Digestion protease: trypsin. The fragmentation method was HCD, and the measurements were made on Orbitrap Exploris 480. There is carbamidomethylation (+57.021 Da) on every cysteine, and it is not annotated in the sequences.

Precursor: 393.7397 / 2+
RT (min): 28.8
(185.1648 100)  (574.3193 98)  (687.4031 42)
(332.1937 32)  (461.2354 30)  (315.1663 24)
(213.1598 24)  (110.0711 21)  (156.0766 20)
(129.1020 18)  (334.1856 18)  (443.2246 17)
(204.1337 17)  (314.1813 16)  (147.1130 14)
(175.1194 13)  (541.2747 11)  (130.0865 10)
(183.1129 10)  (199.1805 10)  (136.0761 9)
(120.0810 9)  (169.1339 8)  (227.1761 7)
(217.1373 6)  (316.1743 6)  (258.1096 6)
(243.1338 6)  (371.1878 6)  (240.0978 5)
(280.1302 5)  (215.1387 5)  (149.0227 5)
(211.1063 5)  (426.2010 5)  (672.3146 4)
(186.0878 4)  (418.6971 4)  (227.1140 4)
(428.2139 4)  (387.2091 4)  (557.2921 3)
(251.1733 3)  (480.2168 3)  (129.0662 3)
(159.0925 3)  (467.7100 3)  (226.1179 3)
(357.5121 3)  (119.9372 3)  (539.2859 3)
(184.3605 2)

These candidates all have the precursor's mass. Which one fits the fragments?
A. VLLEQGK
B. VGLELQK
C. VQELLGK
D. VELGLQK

Best fit: A
For the b and y ions, the match counts are 7 for A, 2 for B, 3 for C and 2 for D.

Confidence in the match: 99%
Fragment annotation:
m/z 147.1130: y1
m/z 204.1337: y2
m/z 332.1937: y3
m/z 461.2354: y4
m/z 574.3193: y5
m/z 687.4031: y6
m/z 213.1598: b2
m/z 129.1020: y1-H2O
m/z 130.0865: y1-NH3
m/z 314.1813: y3-H2O
m/z 315.1663: y3-NH3
m/z 443.2246: y4-H2O
m/z 557.2921: y5-NH3
m/z 185.1648: a2
m/z 186.0878: internal QG
m/z 199.1805: internal LL-CO
m/z 215.1387: internal LE-CO
m/z 227.1761: internal LL
m/z 240.0978: internal EQ-H2O
m/z 243.1338: internal LE
m/z 258.1096: internal EQ
m/z 428.2139: internal LEQG